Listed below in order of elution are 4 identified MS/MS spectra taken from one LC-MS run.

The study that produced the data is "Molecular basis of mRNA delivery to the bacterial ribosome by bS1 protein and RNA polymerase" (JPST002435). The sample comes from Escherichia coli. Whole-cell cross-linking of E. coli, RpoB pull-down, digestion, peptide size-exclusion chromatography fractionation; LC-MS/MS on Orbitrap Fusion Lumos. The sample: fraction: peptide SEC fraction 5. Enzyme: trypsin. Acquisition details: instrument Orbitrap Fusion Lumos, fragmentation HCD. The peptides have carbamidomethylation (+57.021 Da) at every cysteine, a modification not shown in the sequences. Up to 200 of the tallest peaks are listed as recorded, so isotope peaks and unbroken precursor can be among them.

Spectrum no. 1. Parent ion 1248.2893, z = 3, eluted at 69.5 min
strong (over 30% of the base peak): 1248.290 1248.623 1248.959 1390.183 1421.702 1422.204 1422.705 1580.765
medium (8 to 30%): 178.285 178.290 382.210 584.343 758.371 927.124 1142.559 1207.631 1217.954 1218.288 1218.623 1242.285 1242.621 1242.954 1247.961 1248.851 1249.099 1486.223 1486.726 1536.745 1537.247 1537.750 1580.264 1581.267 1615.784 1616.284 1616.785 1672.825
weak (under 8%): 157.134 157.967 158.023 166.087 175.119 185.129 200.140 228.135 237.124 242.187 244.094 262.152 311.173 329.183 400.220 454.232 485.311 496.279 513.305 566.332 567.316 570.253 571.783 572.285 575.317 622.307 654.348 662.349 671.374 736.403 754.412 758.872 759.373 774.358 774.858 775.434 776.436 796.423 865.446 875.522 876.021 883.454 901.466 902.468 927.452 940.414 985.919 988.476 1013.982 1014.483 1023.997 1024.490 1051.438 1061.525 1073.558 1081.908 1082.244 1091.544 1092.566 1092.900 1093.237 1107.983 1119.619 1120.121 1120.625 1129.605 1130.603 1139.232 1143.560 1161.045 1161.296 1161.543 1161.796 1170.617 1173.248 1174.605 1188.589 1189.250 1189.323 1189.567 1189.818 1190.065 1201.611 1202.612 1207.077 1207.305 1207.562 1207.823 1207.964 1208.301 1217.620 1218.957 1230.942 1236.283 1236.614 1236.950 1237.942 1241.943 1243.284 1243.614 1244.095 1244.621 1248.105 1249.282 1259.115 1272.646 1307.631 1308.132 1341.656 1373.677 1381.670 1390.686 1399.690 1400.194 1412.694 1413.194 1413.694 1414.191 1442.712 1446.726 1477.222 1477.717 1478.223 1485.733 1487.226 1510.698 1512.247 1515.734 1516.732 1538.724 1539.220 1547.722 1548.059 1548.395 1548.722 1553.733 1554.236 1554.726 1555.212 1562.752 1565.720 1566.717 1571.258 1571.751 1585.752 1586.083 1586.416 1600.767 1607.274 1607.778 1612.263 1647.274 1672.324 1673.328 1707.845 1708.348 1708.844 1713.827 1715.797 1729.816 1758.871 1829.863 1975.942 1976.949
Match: NLTALASTEPTQQDLLAFLDDELTPNNQEEQKR
ID confidence: 90%
PTMs: none; Calculated mass: 3741.8333 Da; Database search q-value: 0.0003
Interpreted peaks: 157.13: AL-CO internal, 175.12: y1, 185.13: AL internal, 200.14: a2, 228.14: b2, 244.09: QD internal, 311.17: b3-H2O, 329.18: b3, 382.21: b4-H2O, 400.22: b4, 485.31: a5, 496.28: b5-NH3, 513.31: b5, 566.33: b6-H2O, 567.32: b6-NH3, 570.25: PTQQD internal, 571.78: y9++, 572.29: y9++ isotope, 584.34: b6, 622.31: y10++, 654.35: b7-NH3, 671.37: b7, 754.41: b8-H2O, 883.45: b9-H2O, 901.47: b9, 902.47: b9 isotope, 988.48: y16++, 1024.00: y17++, 1024.49: y17++ isotope, 1142.56: y9, 1143.56: y9 isotope, 1242.29: precursor-H2O+++, 1242.62: precursor-H2O+++ isotope, 1242.95: precursor-H2O+++ 2nd isotope, 1243.28: precursor-H2O+++ 3rd isotope, 1248.29: precursor+++, 1248.62: precursor+++ isotope, 1248.96: precursor+++ 2nd isotope, 1412.69: y24-H2O++, 1413.19: y24-NH3++, 1413.69: y24-NH3++ isotope, 1414.19: y24-NH3++ 2nd isotope, 1421.70: y24++, 1422.20: y24++ isotope, 1422.71: y24++ 2nd isotope, 1477.22: y25-H2O++, 1477.72: y25-H2O++ isotope, 1478.22: y25-H2O++ 2nd isotope, 1485.73: y12, 1486.22: y25++, 1486.73: y25++ isotope, 1487.23: y25++ 2nd isotope, 1536.75: y26++, 1537.25: y26++ isotope, 1537.75: y26++ 2nd isotope, 1571.26: y27-H2O++, 1571.75: y27-H2O++ isotope, 1580.26: y27++, 1580.77: y27++ isotope, 1581.27: y27++ 2nd isotope, 1600.77: y13, 1607.27: y28-NH3++, 1607.78: y28-NH3++ isotope, 1615.78: y28++, 1616.28: y28++ isotope, 1616.79: y28++ 2nd isotope, 1672.32: y29++, 1672.83: y29++ isotope, 1673.33: y29++ 2nd isotope, 1707.85: y30++, 1708.35: y30++ isotope, 1708.84: y30++ 2nd isotope, 1715.80: y14, 1975.94: y16, 1976.95: y16 isotope

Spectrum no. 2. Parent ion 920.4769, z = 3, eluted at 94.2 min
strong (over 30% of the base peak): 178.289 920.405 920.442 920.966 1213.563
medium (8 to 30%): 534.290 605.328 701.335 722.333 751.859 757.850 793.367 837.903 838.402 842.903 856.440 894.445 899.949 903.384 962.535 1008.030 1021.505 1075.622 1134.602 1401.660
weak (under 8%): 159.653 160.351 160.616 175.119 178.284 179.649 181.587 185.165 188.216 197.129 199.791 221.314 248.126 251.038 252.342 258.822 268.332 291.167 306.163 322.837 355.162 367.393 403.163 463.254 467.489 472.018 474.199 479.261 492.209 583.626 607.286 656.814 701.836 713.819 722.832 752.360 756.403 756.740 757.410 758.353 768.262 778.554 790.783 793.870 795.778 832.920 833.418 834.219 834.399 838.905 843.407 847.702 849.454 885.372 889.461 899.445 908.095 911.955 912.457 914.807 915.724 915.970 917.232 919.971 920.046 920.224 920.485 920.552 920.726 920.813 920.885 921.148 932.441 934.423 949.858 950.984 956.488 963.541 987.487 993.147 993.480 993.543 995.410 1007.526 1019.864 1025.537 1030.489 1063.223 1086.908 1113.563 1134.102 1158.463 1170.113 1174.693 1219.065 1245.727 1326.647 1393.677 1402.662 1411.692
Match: ITGAEDACIVNNNAAAVLLMLAATASGK
ID confidence: 90%
PTMs: only the fixed ones; Calculated mass: 2758.3994 Da; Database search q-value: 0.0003
Interpreted peaks: 197.13: b2-H2O, 291.17: y3, 463.25: y5, 534.29: y6, 605.33: y7, 849.45: y9, 914.81: precursor-NH3+++, 962.54: y10, 963.54: y10 isotope, 1030.49: b10, 1075.62: y11, 1174.69: y12, 1245.73: y13

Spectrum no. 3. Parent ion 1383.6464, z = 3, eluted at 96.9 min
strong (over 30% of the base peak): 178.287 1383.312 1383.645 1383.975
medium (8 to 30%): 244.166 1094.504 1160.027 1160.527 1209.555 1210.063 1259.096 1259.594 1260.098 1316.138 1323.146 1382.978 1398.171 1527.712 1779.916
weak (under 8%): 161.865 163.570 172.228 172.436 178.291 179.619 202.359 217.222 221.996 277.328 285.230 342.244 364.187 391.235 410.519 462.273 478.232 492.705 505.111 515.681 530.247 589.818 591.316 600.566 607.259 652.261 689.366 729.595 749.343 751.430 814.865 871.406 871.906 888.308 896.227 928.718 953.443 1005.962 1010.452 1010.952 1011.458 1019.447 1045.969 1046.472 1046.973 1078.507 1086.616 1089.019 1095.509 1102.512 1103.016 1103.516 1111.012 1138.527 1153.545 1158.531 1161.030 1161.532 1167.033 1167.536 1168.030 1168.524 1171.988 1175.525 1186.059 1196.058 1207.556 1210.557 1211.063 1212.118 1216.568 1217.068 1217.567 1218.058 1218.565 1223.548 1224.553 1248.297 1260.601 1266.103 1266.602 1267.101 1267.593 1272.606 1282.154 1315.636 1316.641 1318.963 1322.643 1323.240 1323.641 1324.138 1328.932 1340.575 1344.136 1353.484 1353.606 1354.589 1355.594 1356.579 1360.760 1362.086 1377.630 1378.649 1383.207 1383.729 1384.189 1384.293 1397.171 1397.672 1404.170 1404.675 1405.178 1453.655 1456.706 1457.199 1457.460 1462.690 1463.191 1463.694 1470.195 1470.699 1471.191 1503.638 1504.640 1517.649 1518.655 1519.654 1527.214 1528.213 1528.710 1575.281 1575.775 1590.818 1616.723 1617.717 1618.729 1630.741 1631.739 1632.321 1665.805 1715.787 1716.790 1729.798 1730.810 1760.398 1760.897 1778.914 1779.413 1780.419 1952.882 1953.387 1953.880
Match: TYLNGDHVTHPDFMLYDALDVVLYM(ox)DPM(ox)CLDAFPK
ID confidence: 90%
PTMs: oxidation on M25 and oxidation on M28; Calculated mass: 4147.8716 Da; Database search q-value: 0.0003
Interpreted peaks: 244.17: y2, 391.24: y3, 462.27: y4, 749.34: b13++, 814.87: b14++, 871.41: b15++, 871.91: b15++ isotope, 1010.45: b17++, 1010.95: b17++ isotope, 1011.46: b17++ 2nd isotope, 1045.97: b18++, 1046.47: b18++ isotope, 1046.97: b18++ 2nd isotope, 1094.50: y9, 1095.51: y9 isotope, 1102.51: b19++, 1103.02: b19++ isotope, 1103.52: b19++ 2nd isotope, 1138.53: b10, 1160.03: b20++, 1160.53: b20++ isotope, 1161.03: b20++ 2nd isotope, 1161.53: b20++ 3rd isotope, 1209.56: b21++, 1210.06: b21++ isotope, 1210.56: b21++ 2nd isotope, 1211.06: b21++ 3rd isotope, 1259.10: b22++, 1259.59: b22++ isotope, 1260.10: b22++ 2nd isotope, 1260.60: b22++ 3rd isotope, 1315.64: b23++, 1316.14: b23++ isotope, 1316.64: b23++ 2nd isotope, 1356.58: y11, 1377.63: precursor-H2O+++, 1397.17: b24++, 1397.67: b24++ isotope, 1398.17: b24++ 2nd isotope, 1616.72: y27-NH3++

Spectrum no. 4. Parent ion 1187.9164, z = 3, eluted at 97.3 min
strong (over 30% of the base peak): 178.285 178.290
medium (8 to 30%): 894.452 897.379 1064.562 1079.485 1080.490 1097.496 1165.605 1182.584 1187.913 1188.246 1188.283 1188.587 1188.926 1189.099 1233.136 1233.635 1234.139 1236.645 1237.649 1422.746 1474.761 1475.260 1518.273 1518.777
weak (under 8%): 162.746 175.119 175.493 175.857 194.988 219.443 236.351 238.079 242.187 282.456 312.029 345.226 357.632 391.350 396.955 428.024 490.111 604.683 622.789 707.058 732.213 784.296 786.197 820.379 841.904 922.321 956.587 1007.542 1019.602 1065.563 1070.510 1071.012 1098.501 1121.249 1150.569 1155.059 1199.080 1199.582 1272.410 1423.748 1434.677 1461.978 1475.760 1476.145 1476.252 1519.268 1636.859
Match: EHCDELISIPMAGSVSSLNVSVATGICLFEAVR
ID confidence: 90%
PTMs: only the fixed ones; Calculated mass: 3560.7313 Da; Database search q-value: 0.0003
Interpreted peaks: 175.12: y1, 345.23: y3, 784.30: b6, 820.38: b15++, 894.45: y7, 897.38: b7, 1007.54: y8, 1064.56: y9, 1065.56: y9 isotope, 1070.51: b20++, 1071.01: b20++ isotope, 1079.49: b9-H2O, 1080.49: b9-H2O isotope, 1097.50: b9, 1098.50: b9 isotope, 1165.61: y10, 1199.08: b23++, 1199.58: b23++ isotope, 1233.14: y24++, 1233.64: y24++ isotope, 1234.14: y24++ 2nd isotope, 1236.65: y11, 1237.65: y11 isotope, 1422.75: y13, 1423.75: y13 isotope